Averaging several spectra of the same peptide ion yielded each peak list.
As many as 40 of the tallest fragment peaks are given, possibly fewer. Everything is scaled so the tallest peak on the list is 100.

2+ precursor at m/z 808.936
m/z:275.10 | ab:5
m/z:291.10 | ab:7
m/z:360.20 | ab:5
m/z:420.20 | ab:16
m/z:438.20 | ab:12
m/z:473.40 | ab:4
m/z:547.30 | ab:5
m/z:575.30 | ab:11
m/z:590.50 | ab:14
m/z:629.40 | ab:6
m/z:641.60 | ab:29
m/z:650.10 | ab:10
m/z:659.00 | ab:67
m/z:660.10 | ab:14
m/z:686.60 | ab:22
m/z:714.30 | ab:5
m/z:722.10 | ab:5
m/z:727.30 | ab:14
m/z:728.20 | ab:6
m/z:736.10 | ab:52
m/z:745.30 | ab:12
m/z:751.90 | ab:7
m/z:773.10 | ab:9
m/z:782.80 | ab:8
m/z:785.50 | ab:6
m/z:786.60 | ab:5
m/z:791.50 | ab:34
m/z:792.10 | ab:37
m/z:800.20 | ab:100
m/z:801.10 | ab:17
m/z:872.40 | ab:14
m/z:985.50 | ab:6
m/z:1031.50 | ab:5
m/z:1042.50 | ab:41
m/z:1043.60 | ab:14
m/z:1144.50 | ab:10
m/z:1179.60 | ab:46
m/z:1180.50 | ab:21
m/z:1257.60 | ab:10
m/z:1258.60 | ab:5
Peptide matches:
1. NWHHGLSAQILNVK, 99%
PTMs: none | Formula: C73H113N23O19 | Explained intensity: 71% | Backbone bonds with an ion: 12 of 13
Ions assigned: 360.20 = y3, 473.40 = y4, 714.30 = y6, 785.50 = y7, 872.40 = y8, 985.50 = y9, 1042.50 = y10, 1179.60 = y11, 590.50 = y11^2, 659.00 = y12^2, 751.90 = y13^2, 438.20 = b3, 575.30 = b4, 745.30 = b6, 1031.50 = b9, 1144.50 = b10, 1257.60 = b11, 629.40 = b11^2, 736.10 = b13^2, 420.20 = b3-H2O, 727.30 = b6-H2O, 547.30 = a4, 800.20 = precursor-H2O^2, 1043.60 = y10 isotope, 1180.50 = y11 isotope, 1258.60 = b11 isotope

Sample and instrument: This one is from Rattus norvegicus. Peptides were fragmented with CID. Low-resolution MS/MS; allow 0.5 m/z on fragment masses.